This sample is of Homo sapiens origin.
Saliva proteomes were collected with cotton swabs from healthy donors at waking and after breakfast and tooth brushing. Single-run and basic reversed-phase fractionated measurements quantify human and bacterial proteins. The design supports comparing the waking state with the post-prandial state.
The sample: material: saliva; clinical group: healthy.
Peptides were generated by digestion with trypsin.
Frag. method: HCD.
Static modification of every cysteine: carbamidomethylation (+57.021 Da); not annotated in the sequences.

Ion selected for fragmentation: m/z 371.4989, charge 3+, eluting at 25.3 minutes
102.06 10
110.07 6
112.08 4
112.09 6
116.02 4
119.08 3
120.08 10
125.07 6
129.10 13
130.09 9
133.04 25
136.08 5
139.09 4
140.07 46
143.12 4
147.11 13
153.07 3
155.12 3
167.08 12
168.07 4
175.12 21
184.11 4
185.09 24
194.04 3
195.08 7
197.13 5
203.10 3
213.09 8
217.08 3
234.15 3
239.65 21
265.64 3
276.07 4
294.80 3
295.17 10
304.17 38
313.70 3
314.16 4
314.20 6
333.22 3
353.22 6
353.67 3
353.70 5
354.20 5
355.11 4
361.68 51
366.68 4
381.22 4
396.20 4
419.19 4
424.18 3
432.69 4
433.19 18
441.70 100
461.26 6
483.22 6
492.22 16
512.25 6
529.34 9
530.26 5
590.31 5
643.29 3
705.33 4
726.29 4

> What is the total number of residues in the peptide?
Length: 8 residues.

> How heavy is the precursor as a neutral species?
1111.475 Da, calculated as (m/z − 1.00728) × 3.

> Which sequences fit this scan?
1) ETCDEFRR	0.99

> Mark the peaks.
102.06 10 a1+
110.07 6 unknown
112.08 4 unknown
112.09 6 imm(R-NH3)
116.02 4 unknown
119.08 3 unknown
120.08 10 imm(F)
125.07 6 unknown
129.10 13 unknown
130.09 9 unknown
133.04 25 imm(C(cam))
136.08 5 unknown
139.09 4 unknown
140.07 46 unknown
143.12 4 unknown
147.11 13 unknown
153.07 3 unknown
155.12 3 unknown
167.08 12 unknown
168.07 4 unknown
175.12 21 y1+
184.11 4 unknown
185.09 24 unknown
194.04 3 unknown
195.08 7 unknown
197.13 5 unknown
203.10 3 a2+
213.09 8 b2-H2O+
217.08 3 unknown
234.15 3 unknown
239.65 21 y3++
265.64 3 unknown
276.07 4 int CD
294.80 3 y6+++
295.17 10 y4-H2O++
304.17 38 y4++
313.70 3 unknown
314.16 4 unknown
314.20 6 y2-NH3+
333.22 3 unknown
353.22 6 unknown
353.67 3 unknown
353.70 5 unknown
354.20 5 unknown
355.11 4 unknown
361.68 51 y5++
366.68 4 unknown
381.22 4 unknown
396.20 4 unknown
419.19 4 unknown
424.18 3 unknown
432.69 4 y6-H2O++
433.19 18 y6-NH3++
441.70 100 y6++
461.26 6 y3-NH3+
483.22 6 y7-H2O++
492.22 16 y7++
512.25 6 unknown
529.34 9 unknown
530.26 5 unknown
590.31 5 y4-NH3+
643.29 3 unknown
705.33 4 y5-NH3+
726.29 4 unknown